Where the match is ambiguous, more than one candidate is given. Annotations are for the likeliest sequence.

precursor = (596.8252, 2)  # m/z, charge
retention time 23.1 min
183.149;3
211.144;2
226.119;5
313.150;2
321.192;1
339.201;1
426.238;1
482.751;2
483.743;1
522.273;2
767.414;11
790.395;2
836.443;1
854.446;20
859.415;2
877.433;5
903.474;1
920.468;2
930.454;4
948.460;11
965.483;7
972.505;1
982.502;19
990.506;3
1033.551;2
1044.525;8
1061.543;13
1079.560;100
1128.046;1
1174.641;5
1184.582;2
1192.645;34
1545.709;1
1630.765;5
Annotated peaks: 183.15 = a2, 211.14 = b2, 226.12 = internal PQ, 313.15 = internal PQS, 321.19 = b3-H2O, 339.20 = b3, 426.24 = b4, 482.75 = y9-H2O++, 522.27 = b10-H2O++, 767.41 = y7, 836.44 = y8-H2O, 854.45 = y8, 903.47 = b8, 965.48 = y9-NH3, 972.51 = b9-H2O, 982.50 = y9, 990.51 = b9, 1033.55 = a10, 1044.53 = b10-NH3, 1061.54 = b10, 1079.56 = y10, 1192.65 = precursor
Top candidate: IPQSPRHSSAL, 0.99
Modifications: none
Bond coverage: 7 of 10
Neutral mass: 1191.636 Da
Residues whose order the peaks leave open: P5-S8

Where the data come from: Taxonomy: Homo sapiens. Sample conditions: strain: C1R.B*07:02; material: B-lymphoblastoid cells; genotype: transfected with HLA-B*07:02; treatment: uninfected; extract: HLA class I peptides immunopurified with W6/32 antibody; fraction: pool 8. These are peptides measured without any protease digest. The data come from Q Exactive.